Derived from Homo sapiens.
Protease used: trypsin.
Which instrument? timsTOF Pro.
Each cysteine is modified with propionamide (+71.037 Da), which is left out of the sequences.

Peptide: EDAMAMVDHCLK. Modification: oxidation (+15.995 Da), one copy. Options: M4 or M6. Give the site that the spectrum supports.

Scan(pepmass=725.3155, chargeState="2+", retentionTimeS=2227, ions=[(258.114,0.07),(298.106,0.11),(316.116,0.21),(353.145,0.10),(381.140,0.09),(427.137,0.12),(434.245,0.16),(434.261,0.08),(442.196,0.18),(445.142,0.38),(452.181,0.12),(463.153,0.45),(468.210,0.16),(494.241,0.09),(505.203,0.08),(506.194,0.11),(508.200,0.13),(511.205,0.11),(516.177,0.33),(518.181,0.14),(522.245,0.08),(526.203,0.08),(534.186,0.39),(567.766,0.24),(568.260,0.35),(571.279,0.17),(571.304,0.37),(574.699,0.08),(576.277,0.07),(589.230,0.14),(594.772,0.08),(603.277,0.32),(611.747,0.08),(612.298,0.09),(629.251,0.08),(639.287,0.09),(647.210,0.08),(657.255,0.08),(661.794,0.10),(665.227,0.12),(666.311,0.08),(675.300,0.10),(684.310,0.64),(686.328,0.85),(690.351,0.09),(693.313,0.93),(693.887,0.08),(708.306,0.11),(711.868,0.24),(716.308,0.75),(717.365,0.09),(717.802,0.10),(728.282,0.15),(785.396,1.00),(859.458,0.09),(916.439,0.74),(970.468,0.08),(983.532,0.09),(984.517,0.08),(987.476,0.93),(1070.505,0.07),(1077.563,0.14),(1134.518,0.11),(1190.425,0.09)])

Supporting ion data: b4 at 463.153, y7 at 916.439 and y8 at 987.476. Fit: M4, not M6. The modification is located at M4, i.e. EDAM(ox)AMVDHCLK.

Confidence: confident
Peak identities:
ion	m/z
y6	785.396
y8	987.476
prec-CH4SO++	693.313
y5	686.328
prec-H2O++	716.308
y7	916.439
b4	463.153
b5	534.186
b4-H2O	445.142
y4	571.304
b5-H2O	516.177
y10++	603.277
y9++	567.766
b3	316.116
y10-CH4SO++	571.279
y3	434.245
int. DHC	427.137
b6	665.227
y9	1134.518
b3-H2O	298.106
a5	506.194
b10	1190.425
y8++	494.241
b6-H2O	647.210
y10-NH3++	594.772